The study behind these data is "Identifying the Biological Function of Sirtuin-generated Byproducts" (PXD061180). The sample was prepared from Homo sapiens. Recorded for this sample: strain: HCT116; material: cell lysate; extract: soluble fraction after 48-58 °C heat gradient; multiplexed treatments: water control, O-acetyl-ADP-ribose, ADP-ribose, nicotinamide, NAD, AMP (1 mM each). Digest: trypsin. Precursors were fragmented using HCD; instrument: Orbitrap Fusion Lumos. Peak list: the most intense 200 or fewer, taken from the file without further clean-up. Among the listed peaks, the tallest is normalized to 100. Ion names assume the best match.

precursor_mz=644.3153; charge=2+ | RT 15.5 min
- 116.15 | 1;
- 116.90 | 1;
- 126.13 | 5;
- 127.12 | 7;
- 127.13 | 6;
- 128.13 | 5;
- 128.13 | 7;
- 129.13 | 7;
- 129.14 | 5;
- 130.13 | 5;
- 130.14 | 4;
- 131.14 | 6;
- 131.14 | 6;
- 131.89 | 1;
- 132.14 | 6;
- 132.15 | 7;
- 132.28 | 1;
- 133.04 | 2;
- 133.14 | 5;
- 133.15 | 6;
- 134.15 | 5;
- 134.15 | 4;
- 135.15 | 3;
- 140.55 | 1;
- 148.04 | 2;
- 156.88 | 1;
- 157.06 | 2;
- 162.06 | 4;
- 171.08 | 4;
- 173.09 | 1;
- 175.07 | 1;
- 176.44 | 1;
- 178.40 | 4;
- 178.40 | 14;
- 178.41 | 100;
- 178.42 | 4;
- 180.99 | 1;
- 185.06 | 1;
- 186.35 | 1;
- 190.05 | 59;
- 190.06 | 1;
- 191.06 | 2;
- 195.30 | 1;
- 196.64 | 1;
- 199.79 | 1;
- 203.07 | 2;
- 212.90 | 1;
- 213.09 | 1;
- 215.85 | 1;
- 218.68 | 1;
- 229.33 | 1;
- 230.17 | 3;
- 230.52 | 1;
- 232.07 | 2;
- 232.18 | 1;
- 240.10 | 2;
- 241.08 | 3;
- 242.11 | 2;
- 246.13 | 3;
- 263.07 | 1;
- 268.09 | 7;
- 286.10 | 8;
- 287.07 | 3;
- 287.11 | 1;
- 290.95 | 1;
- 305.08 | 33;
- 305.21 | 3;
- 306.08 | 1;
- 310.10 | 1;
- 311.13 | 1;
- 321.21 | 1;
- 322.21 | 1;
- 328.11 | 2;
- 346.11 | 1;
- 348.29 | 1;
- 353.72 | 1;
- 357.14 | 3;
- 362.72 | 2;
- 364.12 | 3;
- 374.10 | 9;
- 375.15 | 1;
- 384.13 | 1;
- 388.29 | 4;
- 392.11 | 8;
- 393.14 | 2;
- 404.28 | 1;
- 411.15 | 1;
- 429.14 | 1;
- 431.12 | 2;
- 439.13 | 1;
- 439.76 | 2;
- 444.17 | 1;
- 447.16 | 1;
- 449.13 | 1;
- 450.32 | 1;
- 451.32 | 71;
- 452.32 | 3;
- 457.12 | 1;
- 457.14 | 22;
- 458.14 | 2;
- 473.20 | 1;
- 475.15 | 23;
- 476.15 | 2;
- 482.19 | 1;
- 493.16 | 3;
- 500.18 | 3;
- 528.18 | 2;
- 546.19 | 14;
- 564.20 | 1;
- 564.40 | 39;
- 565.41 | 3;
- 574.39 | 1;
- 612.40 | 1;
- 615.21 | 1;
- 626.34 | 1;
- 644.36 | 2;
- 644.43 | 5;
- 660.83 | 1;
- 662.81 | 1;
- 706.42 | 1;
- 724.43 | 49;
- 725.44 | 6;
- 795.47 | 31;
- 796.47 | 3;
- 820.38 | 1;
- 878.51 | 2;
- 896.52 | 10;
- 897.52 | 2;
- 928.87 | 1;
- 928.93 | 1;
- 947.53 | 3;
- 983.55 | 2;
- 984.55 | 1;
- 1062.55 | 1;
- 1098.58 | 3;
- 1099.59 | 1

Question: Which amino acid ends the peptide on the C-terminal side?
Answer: The residue is lysine (K).

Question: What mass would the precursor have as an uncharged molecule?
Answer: 1286.616 Da = 2 × (m/z − 1.00728).

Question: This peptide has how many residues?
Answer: 8 residues.

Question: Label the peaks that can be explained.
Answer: 451.32 y1 | 564.40 y2 | 724.43 y3 | 795.47 y4 | 896.52 y5 | 983.55 y6 | 1098.58 y7 | 190.05 b1 | 305.08 b2 | 392.11 b3 | 493.16 b4 | 564.20 b5 | 706.42 y3-H2O | 878.51 y5-H2O | 439.76 y5-H2O++ | 241.08 b2-CH4SO | 287.07 b2-H2O | 328.11 b3-CH4SO | 374.10 b3-H2O | 475.15 b4-H2O | 546.19 b5-H2O | 162.06 a1 | 364.12 a3 | 173.09 internal TA | 175.07 internal DS-CO | 185.06 internal DS-H2O | 203.07 internal DS | 232.07 internal AC[Carbamidomethyl] | 375.15 internal DSTA | 133.04 C(cam) immonium | 305.21 tag ion | 126.13 reporter | 127.12 reporter | 127.13 reporter | 128.13 reporter | 128.13 reporter | 129.13 reporter | 129.14 reporter | 130.13 reporter | 130.14 reporter | 131.14 reporter | 131.14 reporter | 132.14 reporter | 132.15 reporter | 133.14 reporter | 133.15 reporter | 134.15 reporter | 134.15 reporter | 135.15 reporter | 191.06 b1 13C | 306.08 b2 13C | 452.32 y1 13C | 476.15 b4-H2O 13C | 565.41 y2 13C | 725.44 y3 13C | 796.47 y4 13C | 897.52 y5 13C | 984.55 y6 13C

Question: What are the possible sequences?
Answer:
  [Acetyl]-M[Oxidation]DSTAC[Carbamidomethyl]LK[TMTpro] (very strong, 99%)

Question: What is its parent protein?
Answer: Protein CIP2A (CIP2A, Q8TCG1), residues 1 to 8.

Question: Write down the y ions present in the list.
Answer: y1, y2, y3, y4, y5, y6 and y7.

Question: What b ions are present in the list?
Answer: b1, b2, b3, b4 and b5.